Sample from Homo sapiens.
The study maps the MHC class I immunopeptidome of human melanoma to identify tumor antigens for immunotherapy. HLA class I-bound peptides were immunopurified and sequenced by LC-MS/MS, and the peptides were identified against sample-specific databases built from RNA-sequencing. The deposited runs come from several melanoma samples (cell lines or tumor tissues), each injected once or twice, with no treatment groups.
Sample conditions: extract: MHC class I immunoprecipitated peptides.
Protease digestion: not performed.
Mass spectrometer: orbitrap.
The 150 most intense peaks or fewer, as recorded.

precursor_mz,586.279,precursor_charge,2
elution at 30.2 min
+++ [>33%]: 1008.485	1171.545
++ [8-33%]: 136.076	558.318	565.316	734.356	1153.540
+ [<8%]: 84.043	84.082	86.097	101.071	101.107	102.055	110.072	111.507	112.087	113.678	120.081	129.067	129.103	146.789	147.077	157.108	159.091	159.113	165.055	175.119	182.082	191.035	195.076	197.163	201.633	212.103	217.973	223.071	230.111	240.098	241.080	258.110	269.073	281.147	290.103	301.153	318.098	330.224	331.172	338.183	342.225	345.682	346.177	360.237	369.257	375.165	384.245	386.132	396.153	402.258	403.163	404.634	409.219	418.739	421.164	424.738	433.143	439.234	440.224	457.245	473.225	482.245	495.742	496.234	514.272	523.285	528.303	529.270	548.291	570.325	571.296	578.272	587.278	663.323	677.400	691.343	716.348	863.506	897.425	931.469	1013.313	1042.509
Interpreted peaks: {"1171.545": "prec", "136.076": "immonium Y", "734.356": "y6-NH3", "565.316": "y4", "897.425": "y7-NH3", "240.098": "b2-H2O", "1042.509": "y8", "495.742": "b8++", "258.110": "b2", "663.323": "y5-NH3", "403.163": "b3-H2O", "102.055": "a1", "182.082": "y1", "409.219": "y3", "112.087": "immonium R-NH3", "548.291": "y4-NH3", "241.080": "b2-NH3", "338.183": "y2", "384.245": "internal RAR", "230.111": "a2", "101.071": "immonium Q"}
Leading candidate: EQYADRARY - almost certain
Mods: none
Molecular formula: C50H74N16O17
Explained intensity: 57%
Bonds covered: 6 of 8
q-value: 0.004
Protein: RNA-binding protein 4 (RBM4, Q9BWF3)
Species: Homo sapiens